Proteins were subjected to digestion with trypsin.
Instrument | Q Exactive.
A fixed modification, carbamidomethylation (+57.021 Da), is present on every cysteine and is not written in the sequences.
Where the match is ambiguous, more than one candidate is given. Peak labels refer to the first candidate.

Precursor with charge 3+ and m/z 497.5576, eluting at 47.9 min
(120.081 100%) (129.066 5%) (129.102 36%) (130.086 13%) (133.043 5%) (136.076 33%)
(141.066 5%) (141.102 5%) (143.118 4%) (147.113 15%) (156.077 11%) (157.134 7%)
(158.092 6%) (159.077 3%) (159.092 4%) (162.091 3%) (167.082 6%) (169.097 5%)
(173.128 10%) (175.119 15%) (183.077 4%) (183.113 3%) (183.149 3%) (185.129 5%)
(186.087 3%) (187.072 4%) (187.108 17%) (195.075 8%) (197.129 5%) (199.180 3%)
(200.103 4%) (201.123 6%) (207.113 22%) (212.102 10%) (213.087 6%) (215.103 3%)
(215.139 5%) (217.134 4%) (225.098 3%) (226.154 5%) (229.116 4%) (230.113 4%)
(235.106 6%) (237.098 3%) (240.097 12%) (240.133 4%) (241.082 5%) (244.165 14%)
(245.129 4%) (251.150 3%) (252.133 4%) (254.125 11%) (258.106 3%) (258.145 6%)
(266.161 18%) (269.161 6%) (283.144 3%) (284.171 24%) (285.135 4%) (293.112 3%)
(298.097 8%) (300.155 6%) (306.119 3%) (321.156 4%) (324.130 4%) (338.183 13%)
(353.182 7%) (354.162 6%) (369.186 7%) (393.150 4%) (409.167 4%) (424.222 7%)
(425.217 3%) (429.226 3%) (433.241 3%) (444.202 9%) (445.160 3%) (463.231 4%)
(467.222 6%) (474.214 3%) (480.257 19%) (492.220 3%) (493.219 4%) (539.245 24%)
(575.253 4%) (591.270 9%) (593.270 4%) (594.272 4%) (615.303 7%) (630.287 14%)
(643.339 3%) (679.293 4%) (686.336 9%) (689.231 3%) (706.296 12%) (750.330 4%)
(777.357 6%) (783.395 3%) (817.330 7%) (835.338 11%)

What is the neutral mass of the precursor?
Subtract 1.00728 from the m/z and multiply the result by 3: 1489.651 Da.

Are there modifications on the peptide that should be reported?
No.

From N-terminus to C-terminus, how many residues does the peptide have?
Residues: 12.

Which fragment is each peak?
147.113 [y1] | 284.171 [y2] | 444.202 [y3] | 591.270 [y4] | 706.296 [y5] | 835.338 [y6] | 258.106 [b2] | 129.102 [y1-18] | 130.086 [y1-17] | 266.161 [y2-18] | 817.330 [y6-18] | 409.167 [y6-18(2+)] | 240.097 [b2-18] | 241.082 [b2-17] | 353.182 [b3-18] | 354.162 [b3-17] | 424.222 [b4-18] | 539.245 [b5-18] | 230.113 [a2] | 300.155 [internal LAD] | 120.081 [immonium F] | 133.043 [immonium C(cam)]

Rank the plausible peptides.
{"QELADVEDFCHK": "firm, 99%"}